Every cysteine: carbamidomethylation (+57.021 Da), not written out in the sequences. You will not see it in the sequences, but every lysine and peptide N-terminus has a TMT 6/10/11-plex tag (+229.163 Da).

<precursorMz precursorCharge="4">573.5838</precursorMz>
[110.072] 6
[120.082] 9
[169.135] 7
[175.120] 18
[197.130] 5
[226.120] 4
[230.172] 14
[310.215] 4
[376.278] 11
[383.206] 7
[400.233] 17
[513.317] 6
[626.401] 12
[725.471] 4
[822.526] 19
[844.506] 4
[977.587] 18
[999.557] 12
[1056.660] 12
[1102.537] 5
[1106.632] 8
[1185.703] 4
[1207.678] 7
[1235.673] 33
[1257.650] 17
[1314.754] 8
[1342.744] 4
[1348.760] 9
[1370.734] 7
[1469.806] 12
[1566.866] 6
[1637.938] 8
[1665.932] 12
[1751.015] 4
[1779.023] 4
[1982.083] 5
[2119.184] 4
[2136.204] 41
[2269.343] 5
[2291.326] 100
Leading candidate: AGKFDEEIVPVLIPQR plus a sodium ion in place of a proton (+21.982 Da), site not determined
How sure: strong
Protein's organism: Cupriavidus necator
Ion assignments: 175.120 -> y1; 400.233 -> y3; 513.317 -> y4; 626.401 -> y5; 725.471 -> y6; 822.526 -> y7; 1185.703 -> y10; 1314.754 -> y11; 977.587 -> b5; 1106.632 -> b6; 1257.650 -> b7; 1370.734 -> b8; 1469.806 -> b9; 1566.866 -> b10; 1665.932 -> b11; 1779.023 -> b12; 383.206 -> y3-17; 1342.744 -> a8; 1637.938 -> a11; 1751.015 -> a12; 2291.326 -> prec; 310.215 -> internal IVP; 120.082 -> imm F; 230.172 -> cleaved tag

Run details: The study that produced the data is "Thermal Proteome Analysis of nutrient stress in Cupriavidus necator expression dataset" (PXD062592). The biological material was derived from Cupriavidus necator H16. Sample details: strain: H16; material: cells. The protease here was trypsin. Instrument | Q Exactive. Fragments with a clear isotope pattern were recalculated as singly charged ions.